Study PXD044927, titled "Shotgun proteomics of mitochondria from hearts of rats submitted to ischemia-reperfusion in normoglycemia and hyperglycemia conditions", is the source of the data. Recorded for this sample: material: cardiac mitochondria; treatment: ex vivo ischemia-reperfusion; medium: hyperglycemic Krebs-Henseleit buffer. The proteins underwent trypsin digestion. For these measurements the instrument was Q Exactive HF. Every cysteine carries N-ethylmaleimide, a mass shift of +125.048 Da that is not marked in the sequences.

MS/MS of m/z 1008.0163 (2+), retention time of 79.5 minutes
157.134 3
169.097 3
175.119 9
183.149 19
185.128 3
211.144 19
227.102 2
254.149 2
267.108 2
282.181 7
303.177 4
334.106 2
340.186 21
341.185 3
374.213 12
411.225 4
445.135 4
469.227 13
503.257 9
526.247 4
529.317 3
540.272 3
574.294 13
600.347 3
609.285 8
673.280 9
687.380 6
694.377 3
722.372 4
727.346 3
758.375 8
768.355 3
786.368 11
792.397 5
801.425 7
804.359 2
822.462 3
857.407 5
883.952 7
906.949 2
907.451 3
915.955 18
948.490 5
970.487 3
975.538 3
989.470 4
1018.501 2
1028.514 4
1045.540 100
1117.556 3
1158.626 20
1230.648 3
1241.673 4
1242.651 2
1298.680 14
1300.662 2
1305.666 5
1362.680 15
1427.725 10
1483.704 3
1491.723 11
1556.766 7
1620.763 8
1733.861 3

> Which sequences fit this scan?
IAPLEEGM[Oxidation]LPFNLAEAQR
Certainty: 99%

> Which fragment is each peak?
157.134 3 a2
169.097 3 internal AP
175.119 9 y1
183.149 19 internal PL-CO
185.128 3 b2
211.144 19 internal PL
227.102 2 none
254.149 2 none
267.108 2 none
282.181 7 b3
303.177 4 y2
334.106 2 internal EGM[Oxidation]
340.186 21 internal PLE
341.185 3 none
374.213 12 y3
411.225 4 internal APLE
445.135 4 none
469.227 13 internal PLEE
503.257 9 y4
526.247 4 internal PLEEG
529.317 3 none
540.272 3 none
574.294 13 y5
600.347 3 none
609.285 8 none
673.280 9 none
687.380 6 y6
694.377 3 none
722.372 4 none
727.346 3 none
758.375 8 none
768.355 3 none
786.368 11 none
792.397 5 none
801.425 7 y7
804.359 2 none
822.462 3 none
857.407 5 b8
883.952 7 y16-CH4SO^2
906.949 2 y16-H2O^2
907.451 3 y16-NH3^2
915.955 18 y16^2
948.490 5 y8
970.487 3 b9
975.538 3 none
989.470 4 none
1018.501 2 none
1028.514 4 y9-NH3
1045.540 100 y9
1117.556 3 none
1158.626 20 y10
1230.648 3 none
1241.673 4 none
1242.651 2 none
1298.680 14 y12-CH4SO
1300.662 2 none
1305.666 5 y11
1362.680 15 y12
1427.725 10 y13-CH4SO
1483.704 3 none
1491.723 11 y13
1556.766 7 y14-CH4SO
1620.763 8 y14
1733.861 3 y15

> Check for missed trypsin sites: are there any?
None.

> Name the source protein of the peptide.
Electrogenic aspartate/glutamate antiporter SLC25A13, mitochondrial (Slc25a13, F1LZW6), residues 293 to 310.